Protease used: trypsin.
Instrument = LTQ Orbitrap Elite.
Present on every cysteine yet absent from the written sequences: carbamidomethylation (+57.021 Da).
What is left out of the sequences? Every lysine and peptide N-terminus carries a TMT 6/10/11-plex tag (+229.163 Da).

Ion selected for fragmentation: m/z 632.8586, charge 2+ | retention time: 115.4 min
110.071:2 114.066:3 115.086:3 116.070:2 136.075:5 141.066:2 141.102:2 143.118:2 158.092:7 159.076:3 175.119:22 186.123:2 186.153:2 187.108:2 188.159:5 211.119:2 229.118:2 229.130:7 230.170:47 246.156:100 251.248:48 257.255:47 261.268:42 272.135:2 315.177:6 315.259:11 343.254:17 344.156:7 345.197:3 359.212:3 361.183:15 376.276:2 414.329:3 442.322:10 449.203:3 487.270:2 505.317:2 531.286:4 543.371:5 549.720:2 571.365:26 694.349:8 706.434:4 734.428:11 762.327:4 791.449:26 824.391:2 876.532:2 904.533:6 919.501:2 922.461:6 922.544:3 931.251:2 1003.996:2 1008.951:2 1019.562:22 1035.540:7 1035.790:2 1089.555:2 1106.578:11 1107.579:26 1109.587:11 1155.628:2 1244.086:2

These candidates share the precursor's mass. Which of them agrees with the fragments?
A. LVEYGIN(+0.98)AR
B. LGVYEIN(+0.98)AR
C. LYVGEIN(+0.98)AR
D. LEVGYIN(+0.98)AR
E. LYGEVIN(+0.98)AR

Best fit: A

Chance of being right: 99%
Annotation: y(2) = 246.156, intact tag = 230.170, b(5) = 791.449, b(3) = 571.365, y(1) = 175.119, b(7) = 1019.562, b(1) = 343.254, y(3) = 361.183, a(1) = 315.259, b(4) = 734.428, b(2) = 442.322, y(6) = 694.349, y(3)-NH3 = 344.156, y(1)-NH3 = 158.092, y(2)-NH3 = 229.130, y(8) = 922.461, b(6) = 904.533, immonium Y = 136.075, a(3) = 543.371, a(4) = 706.434, y(5) = 531.286, a(2) = 414.329, int(VEYG) = 449.203, int(VE) = 229.118, a(6) = 876.532